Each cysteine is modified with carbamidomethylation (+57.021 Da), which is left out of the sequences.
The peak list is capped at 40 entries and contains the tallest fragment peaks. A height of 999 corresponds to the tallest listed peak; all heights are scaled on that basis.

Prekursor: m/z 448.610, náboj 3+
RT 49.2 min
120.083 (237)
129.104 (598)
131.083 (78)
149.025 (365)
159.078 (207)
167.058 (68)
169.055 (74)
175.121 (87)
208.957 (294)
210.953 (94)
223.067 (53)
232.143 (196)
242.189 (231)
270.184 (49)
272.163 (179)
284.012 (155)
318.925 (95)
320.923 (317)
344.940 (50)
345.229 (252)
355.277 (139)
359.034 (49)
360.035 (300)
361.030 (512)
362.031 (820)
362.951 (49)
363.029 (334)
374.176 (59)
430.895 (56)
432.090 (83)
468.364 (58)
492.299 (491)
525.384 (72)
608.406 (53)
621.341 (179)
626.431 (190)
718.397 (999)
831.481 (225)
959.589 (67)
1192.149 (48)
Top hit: TGLLKIPEFIGR
Confidence: 0.99
Alternatives: none
Modified residues: none
Chemical formula: C63H106N16O16
Calculated monoisotopic mass: 1342.7973 Da
Share of listed intensity explained: 42%
Protein: Leucine-rich repeat-containing protein 39 (LRRC39, Q96DD0)
Position in protein: 93-104
Protein's organism: Homo sapiens
Observed mass: 1342.808 Da
Order not shown by the fragments: T1-G2, L4-K5
Peak assignments: imm. F (120.083), a2 (131.083), b2 (159.078), y1 (175.121), y2 (232.143), b3 (272.163), y3 (345.229), internal LLK (355.277), internal PEF (374.176), y4 (492.299), y5 (621.341), b6 (626.431), y6 (718.397), y7 (831.481)

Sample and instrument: Source species: Homo sapiens. Cleavage enzyme: trypsin. Acquired with HCD fragmentation.